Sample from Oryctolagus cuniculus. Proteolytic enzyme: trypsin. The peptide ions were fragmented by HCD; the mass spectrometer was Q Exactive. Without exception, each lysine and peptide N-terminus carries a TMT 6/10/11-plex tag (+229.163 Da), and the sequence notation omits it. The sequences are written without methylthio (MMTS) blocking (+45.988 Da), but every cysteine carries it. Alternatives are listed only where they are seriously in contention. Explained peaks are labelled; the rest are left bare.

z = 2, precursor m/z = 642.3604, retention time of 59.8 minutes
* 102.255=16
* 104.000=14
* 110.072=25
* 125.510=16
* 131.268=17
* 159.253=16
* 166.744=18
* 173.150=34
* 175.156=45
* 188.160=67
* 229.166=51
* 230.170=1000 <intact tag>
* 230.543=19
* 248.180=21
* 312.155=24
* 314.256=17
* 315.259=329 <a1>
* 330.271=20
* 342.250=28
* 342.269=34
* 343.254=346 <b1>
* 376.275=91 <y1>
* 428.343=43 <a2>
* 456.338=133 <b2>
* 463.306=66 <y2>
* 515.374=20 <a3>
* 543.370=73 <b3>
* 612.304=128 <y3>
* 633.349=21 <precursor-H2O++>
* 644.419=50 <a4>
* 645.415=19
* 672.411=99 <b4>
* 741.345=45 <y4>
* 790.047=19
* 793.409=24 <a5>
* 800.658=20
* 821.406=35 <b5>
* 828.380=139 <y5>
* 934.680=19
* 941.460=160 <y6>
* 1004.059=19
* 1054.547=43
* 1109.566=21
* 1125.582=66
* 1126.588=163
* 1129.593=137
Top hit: IISECSK [0.99]
Modifications: only the fixed ones
Molecular formula: C49[13C]8H100N10[15N]2O16S2
Calculated monoisotopic mass: 1282.7031 Da
Mass error: +2.5 ppm
Matched intensity: 74%
Protein: Mitochondrial import receptor subunit TOM70 (TOMM70, G1SF32)
Neutral mass: 1282.706 Da
Order not fixed by the main ion series: none